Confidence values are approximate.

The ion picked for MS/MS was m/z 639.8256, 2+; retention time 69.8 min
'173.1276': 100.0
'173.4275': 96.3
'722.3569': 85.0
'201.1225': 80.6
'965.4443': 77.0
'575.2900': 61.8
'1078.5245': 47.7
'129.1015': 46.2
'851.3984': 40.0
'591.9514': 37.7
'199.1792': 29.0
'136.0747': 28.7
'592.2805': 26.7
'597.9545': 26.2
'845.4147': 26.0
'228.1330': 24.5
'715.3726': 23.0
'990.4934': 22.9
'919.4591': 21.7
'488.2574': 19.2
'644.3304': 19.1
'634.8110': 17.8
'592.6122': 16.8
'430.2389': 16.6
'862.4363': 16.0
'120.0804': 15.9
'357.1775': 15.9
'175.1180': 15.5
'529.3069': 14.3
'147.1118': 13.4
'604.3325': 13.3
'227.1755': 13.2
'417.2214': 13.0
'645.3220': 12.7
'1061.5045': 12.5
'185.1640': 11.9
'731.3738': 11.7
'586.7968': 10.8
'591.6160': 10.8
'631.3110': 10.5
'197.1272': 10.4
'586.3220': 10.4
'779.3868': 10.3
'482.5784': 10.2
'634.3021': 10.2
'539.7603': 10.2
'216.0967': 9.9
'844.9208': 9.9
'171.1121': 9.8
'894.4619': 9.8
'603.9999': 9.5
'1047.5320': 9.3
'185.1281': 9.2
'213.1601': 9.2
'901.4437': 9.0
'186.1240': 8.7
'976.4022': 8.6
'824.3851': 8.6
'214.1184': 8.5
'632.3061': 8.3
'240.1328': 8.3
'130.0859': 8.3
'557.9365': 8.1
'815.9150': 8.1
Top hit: TVINEFSAQNR (prob. 99%)
Modified residues: none
Intensity explained: 50%
Protein's organism: [Clostridium] asparagiforme
Order not shown by the fragments: T1-V2
Peak annotations: {"a2": 173.13, "y6": 722.36, "b2": 201.12, "y8": 965.44, "y5": 575.29, "y9": 1078.52, "y7": 851.40, "b8-17": 845.41, "IN internal": 228.13, "b9": 990.49, "y4": 488.26, "b8": 862.44, "Imm-F": 120.08, "INE internal": 357.18, "y1": 175.12, "y3": 417.22, "y9-17": 1061.50, "VI-28 internal": 185.16, "prec-17^2": 631.31, "y9^2": 539.76, "VI internal": 213.16}
Probable co-eluting peptide: AAM(ox)AGFADVPGTR (2+, m/z 640.31): y4 430.24, y5 529.31, y7 715.37, y9 919.46

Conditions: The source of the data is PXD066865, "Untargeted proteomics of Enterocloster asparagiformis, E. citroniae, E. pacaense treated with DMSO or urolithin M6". Sample details: material: cell lysate; treatment: vehicle (DMSO); time: 4 h. The proteins underwent trypsin digestion. Which instrument? Orbitrap Fusion.